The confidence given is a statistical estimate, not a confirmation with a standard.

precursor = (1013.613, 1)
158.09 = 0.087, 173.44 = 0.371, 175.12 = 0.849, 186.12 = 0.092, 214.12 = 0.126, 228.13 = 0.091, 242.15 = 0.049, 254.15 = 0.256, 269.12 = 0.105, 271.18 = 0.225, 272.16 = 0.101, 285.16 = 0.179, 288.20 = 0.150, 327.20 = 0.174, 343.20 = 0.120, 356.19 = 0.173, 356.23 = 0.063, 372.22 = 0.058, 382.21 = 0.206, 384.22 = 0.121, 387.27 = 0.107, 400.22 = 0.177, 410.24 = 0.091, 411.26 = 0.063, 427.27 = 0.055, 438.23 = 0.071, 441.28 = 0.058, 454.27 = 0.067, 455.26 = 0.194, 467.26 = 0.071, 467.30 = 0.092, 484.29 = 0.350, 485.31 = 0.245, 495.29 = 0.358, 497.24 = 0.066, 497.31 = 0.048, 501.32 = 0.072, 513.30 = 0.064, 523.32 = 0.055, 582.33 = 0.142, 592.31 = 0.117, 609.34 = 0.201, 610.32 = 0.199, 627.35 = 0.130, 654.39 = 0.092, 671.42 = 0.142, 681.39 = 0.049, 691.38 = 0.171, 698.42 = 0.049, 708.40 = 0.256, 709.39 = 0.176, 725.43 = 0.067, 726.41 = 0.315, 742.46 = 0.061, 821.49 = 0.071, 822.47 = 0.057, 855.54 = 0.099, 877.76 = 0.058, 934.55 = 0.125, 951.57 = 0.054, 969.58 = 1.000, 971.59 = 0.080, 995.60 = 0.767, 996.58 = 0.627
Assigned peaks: 175.12 = y1, 186.12 = internal-NV-CO, 214.12 = internal-NV, 228.13 = internal-LN, 242.15 = internal-IAG, 272.16 = b3, 285.16 = internal-GLN, 288.20 = y2, 327.20 = internal-LNV, 343.20 = b4, 356.19 = internal-AGLN, 372.22 = a5, 382.21 = b5-H2O, 384.22 = internal-GLNV, 387.27 = y3, 400.22 = b5, 485.31 = a6, 495.29 = b6-H2O, 501.32 = y4, 513.30 = b6, 609.34 = b7-H2O, 610.32 = b7-NH3, 627.35 = b7, 654.39 = y6-NH3, 671.42 = y6, 698.42 = a8, 708.40 = b8-H2O, 709.39 = b8-NH3, 725.43 = y7-NH3, 726.41 = b8, 742.46 = y7, 821.49 = b9-H2O, 822.47 = b9-NH3, 855.54 = y8, 995.60 = p-H2O, 996.58 = p-NH3
Proposed peptide: GTIAGLNVLR (0.99)
From protein: Heat shock cognate 71 kDa protein (HSPA8, P11142)

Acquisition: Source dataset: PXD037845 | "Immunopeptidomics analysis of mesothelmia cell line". The sample was taken from Homo sapiens. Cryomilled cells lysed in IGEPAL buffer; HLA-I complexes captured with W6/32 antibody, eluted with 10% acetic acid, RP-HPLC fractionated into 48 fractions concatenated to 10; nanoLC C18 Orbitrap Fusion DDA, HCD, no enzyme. Digestion enzyme: none used. The instrument in this experiment was Orbitrap Fusion.